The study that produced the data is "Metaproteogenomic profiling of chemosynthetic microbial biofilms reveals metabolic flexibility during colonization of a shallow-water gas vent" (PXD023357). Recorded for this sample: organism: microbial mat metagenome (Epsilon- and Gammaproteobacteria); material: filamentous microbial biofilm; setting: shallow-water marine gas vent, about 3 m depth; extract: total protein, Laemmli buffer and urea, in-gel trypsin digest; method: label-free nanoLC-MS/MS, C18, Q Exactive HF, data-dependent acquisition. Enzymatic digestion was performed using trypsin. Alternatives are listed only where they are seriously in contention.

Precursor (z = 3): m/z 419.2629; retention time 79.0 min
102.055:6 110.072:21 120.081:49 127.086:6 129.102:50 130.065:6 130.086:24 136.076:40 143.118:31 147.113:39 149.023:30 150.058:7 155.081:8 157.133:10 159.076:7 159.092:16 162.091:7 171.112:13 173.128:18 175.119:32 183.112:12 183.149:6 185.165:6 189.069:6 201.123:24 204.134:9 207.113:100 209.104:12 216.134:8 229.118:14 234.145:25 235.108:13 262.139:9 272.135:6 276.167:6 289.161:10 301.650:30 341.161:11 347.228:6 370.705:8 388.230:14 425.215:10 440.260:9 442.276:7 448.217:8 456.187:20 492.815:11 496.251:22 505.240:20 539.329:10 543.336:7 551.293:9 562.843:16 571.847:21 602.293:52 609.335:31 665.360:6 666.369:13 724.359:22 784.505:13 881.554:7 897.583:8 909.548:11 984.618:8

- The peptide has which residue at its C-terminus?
  Lysine (K)

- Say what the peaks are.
  129.102 y1-H2O
130.086 y1-NH3
143.118 a2
147.113 y1
171.112 b2
216.134 y2-H2O
234.145 y2
347.228 y3
492.815 y9^2
543.336 y10^2
562.843 y11-H2O^2
571.847 y11^2
784.505 y7
881.554 a9
897.583 y8
909.548 b9
984.618 y9

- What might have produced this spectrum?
  LGTSIARPLISK, 99%

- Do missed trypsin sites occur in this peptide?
  No, none.

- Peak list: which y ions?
  y1, y2, y3, y7, y8, y9, y10 and y11.

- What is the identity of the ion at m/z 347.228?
  The ion observed at m/z 347.228 is y3. It represents the last 3 residues (ISK), charge 1+.

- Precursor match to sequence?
  The calculated m/z is 419.2626, so the error is +0.7 ppm.